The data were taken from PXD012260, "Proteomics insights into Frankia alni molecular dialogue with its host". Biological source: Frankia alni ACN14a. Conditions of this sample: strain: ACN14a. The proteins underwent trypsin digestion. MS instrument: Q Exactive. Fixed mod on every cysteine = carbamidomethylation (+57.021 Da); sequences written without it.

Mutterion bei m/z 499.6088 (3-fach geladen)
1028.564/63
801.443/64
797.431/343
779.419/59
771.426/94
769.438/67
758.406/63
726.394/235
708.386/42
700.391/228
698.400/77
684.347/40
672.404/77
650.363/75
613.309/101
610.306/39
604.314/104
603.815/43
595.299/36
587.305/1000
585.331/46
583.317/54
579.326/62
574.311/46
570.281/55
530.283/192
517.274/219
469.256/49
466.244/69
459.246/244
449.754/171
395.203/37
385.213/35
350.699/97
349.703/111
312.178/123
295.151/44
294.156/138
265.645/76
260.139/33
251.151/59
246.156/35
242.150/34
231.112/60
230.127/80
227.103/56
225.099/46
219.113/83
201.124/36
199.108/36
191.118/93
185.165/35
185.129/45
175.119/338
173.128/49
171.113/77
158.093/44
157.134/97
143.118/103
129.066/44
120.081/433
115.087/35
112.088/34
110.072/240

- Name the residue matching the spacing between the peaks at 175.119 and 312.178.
  The step is 137.059; histidine (H) has residue mass 137.059 and matches it.

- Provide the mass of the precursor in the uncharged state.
  Neutral mass = 3 × (m/z − 1.00728) = 1495.805 Da.

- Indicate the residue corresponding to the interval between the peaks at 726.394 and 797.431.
  The gap is 71.037, which matches alanine (A), residue mass 71.037.

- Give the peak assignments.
  * 175.12 = y_1 +R
* 312.18 = y_2 +H
* 459.25 = y_3 +F
* 230.13 = y_3²⁺
* 530.28 = y_4 +A
* 265.65 = y_4²⁺
* 587.31 = y_5 +G
* 294.16 = y_5²⁺
* 700.39 = y_6 +L
* 350.70 = y_6²⁺
* 771.43 = y_7 +A
* 1028.56 = y_10 +SGL
* 583.32 = y_11²⁺ +H
* 219.11 = b_2 +FA
* 469.26 = b_4 +LH
* 613.31 = b_6 +SG
* 726.39 = b_7 +L
* 797.43 = b_8 +A
* 158.09 = y_1-NH3
* 295.15 = y_2-NH3
* 570.28 = y_5-NH3
* 574.31 = y_11-H2O²⁺
* 595.30 = b_6-H2O
* 708.39 = b_7-H2O
* 779.42 = b_8-H2O
* 191.12 = a_2
* 698.40 = a_7
* 769.44 = a_8
* 129.07 = int GA
* 143.12 = int GL-CO
* 157.13 = int AL-CO
* 171.11 = int GL
* 185.13 = int AL
* 225.10 = int HS
* 242.15 = int GLA
* 251.15 = int LH
* 395.20 = int LHSG
* 110.07 = H immonium
* 112.09 = R-NH3 immonium
* 120.08 = F immonium

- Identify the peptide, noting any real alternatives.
  FALHSGLALGAFHR [99%]

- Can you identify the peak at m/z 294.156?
  m/z 294.156 represents y_5²⁺, namely the last 5 residues (GAFHR), charge 2+.